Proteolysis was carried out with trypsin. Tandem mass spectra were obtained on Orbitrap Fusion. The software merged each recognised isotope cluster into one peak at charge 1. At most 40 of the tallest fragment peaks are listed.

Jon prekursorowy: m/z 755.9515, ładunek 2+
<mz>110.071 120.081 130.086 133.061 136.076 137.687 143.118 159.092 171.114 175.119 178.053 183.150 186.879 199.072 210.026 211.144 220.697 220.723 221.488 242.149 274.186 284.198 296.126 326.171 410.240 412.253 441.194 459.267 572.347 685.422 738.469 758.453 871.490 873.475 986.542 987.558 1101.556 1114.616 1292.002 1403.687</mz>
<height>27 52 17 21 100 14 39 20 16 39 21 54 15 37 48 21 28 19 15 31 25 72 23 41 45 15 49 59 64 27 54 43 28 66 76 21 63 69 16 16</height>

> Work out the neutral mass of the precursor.
M = (m/z − 1.00728) × 2 = 1509.888 Da.

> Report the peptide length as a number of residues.
14 residues long.

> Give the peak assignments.
y1 at 175.119 | y2 at 274.186 | y5 at 572.347 | y7 at 758.453 | y8 at 873.475 | y10 at 1114.616 | b2 at 171.114 | b3 at 284.198 | a2 at 143.118 | GLLQ internal at 412.253

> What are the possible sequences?
LGLLQIDSVNALVR (very high, 99%)

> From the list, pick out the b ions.
b2 and b3.

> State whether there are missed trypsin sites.
No, none.

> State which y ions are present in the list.
y1, y2, y5, y7, y8 and y10.

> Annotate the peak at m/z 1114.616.
The identity of the m/z 1114.616 peak is y10: the last 10 residues (QIDSVNALVR), charge 1+.